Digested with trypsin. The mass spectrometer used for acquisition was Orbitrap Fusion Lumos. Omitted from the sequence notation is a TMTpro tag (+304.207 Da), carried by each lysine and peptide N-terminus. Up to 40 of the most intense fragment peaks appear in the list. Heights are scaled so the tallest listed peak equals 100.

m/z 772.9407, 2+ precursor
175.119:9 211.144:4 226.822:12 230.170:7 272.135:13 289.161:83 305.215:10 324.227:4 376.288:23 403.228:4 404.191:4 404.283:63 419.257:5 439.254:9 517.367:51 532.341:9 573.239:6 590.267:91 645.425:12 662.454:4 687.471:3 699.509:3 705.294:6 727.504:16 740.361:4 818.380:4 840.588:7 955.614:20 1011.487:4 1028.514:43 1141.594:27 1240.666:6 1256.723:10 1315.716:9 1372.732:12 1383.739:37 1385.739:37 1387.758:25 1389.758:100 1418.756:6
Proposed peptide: VLPIIDWDNR
Probability correct: 99%
Modifications: only the fixed ones
Explained intensity: 64%
Bond coverage: 8 of 9
Neutral mass: 1543.867 Da
Residues whose order the peaks leave open: P3-I4
Assigned peaks: 590.27 y4; 289.16 y2; 404.28 b1; 517.37 b2; 1028.51 y8; 1141.59 y9; 376.29 a1; 955.61 b6; 727.50 b4; 272.14 y2-NH3; 305.22 intact tag; 1256.72 b8; 175.12 y1; 439.25 int(PIID); 840.59 b5; 705.29 y5; 573.24 y4-NH3; 211.14 int(LP); 740.36 int(PIIDWD); 404.19 y3; 818.38 y6; 1011.49 y8-NH3; 324.23 int(LPI); 699.51 a4